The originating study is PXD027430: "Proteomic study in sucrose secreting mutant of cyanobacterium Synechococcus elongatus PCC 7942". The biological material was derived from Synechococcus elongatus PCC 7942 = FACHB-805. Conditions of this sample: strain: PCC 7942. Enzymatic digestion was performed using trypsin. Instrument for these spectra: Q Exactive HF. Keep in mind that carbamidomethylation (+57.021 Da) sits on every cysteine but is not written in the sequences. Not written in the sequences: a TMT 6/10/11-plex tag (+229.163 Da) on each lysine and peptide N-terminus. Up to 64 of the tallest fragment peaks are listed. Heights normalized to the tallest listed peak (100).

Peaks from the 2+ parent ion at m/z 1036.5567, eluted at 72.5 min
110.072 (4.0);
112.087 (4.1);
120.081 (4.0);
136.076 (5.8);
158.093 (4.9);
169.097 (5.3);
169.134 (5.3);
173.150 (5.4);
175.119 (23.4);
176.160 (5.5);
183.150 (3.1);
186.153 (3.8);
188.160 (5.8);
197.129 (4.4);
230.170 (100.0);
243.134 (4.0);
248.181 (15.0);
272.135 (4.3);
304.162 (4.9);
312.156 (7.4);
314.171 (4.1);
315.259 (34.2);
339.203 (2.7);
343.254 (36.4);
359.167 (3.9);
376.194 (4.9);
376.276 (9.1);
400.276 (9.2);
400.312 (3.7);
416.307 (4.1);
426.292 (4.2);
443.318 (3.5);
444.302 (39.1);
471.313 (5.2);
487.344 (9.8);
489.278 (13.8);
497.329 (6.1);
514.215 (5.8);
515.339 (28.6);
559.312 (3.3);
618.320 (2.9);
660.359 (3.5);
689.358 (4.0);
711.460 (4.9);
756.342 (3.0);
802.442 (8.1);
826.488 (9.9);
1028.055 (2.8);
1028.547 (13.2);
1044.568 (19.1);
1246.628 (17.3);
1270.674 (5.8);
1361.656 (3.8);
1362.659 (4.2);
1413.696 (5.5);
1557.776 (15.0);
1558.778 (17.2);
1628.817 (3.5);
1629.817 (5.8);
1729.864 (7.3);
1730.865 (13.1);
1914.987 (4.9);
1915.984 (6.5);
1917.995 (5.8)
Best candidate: ITAPVDSDLEIAEISNR
Estimated confidence: 0.99
Modifications: only the fixed ones
Chemical formula: C86[13C]4H151N22[15N]O32
Calculated mass: 2071.1000 Da
Organism: Synechococcus elongatus
Measured neutral mass: 2071.099 Da
Order taken from the database: P4-V5, S7-D8, L9-E10, S15-N16
Annotation:
mz,ion
175.119,y1
376.194,y3
489.278,y4
618.320,y5
689.358,y6
802.442,y7
1044.568,y9
1246.628,y11
1361.656,y12
1557.776,y14
1628.817,y15
1729.864,y16
343.254,b1
444.302,b2
515.339,b3
711.460,b5
826.488,b6
1028.547,b8
1270.674,b10
158.093,y1-NH3
272.135,y2-NH3
359.167,y3-NH3
426.292,b2-H2O
497.329,b3-H2O
315.259,a1
416.307,a2
487.344,a3
169.097,int AP
169.134,int PV-CO
197.129,int PV
243.134,int LE
312.156,int PVD
314.171,int EIA
514.215,int PVDSD
112.087,Imm-R-NH3
230.170,tag ion
1362.659,y12 iso1
1558.778,y14 iso1
1629.817,y15 iso1
1730.865,y16 iso1